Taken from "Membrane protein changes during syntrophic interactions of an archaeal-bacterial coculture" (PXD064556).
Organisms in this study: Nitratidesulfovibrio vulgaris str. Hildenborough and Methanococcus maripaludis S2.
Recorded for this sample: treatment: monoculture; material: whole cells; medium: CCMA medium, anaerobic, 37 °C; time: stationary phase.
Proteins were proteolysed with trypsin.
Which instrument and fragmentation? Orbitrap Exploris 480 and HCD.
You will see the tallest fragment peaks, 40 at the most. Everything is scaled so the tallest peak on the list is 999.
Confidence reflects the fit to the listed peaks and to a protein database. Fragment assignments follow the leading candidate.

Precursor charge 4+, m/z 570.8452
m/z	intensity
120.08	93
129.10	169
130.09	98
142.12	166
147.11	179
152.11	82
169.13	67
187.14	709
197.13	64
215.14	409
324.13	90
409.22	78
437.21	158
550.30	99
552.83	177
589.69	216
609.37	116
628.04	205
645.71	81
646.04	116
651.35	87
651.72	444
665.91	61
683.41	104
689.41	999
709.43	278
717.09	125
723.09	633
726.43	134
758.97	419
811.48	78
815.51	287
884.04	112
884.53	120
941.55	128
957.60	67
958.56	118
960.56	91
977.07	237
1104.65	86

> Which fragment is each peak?
y(1) (147.11), y(9) (1104.65), y(9)^2 (552.83), y(10)^2 (609.37), y(11)^2 (665.91), y(12)^2 (709.43), y(13)^2 (758.97), y(14)^2 (815.51), y(15)^2 (884.04), y(15)^3 (589.69), y(16)^2 (941.55), y(16)^3 (628.04), y(17)^2 (977.07), y(17)^3 (651.72), y(18)^3 (689.41), y(19)^3 (723.09), b(2) (215.14), b(6) (651.35), y(1)-H2O (129.10), y(1)-NH3 (130.09), b(2)-H2O (197.13), a(2) (187.14), internal ADH (324.13), internal IADH (437.21), imm F (120.08)

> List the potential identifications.
LTIADHLVSLLFIERLNGKK (99%)

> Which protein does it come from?
Flagella accessory protein E (flaE, Q6LWN8, Methanococcus maripaludis), residues 90 to 109.

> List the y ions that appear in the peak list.
y1, y9, y10, y11, y12, y13, y14, y15, y16, y17, y18 and y19.

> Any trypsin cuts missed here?
Number missed: 2, directly after R15 and K19.